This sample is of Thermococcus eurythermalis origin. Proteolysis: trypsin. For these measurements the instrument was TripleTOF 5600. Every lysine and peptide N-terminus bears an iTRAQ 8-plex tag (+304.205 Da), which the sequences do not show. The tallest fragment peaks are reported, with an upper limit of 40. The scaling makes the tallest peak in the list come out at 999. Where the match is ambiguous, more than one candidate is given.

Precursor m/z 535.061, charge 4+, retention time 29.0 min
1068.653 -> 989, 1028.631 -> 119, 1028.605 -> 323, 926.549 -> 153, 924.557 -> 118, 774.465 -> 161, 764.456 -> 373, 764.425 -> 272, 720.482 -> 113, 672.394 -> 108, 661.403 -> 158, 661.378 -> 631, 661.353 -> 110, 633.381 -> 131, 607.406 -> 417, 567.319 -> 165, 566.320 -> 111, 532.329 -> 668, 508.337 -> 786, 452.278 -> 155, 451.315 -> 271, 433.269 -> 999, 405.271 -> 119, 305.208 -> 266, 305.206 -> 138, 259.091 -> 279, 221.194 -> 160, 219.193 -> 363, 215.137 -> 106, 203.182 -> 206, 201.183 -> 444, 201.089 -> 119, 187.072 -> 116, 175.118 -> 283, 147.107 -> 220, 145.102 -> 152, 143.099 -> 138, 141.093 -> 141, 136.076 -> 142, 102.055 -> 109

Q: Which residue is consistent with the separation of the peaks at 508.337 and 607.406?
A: Delta = 99.069; match: valine (V) (residue mass 99.068).

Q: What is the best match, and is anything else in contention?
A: QVEISGGEAEILVGK (99%)

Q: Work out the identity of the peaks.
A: y1 451.32, y2 508.34, y3 607.41, y4 720.48, b1 433.27, b3 661.38, b4 774.47, a1 405.27, a3 633.38, immonium E 102.06, intact tag 305.21

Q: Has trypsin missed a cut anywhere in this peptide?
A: No site was missed.

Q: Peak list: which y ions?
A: y1, y2, y3 and y4.

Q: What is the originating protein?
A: Small ribosomal subunit protein eS6 (rps6e, A0A097QT15), residues 18 to 32.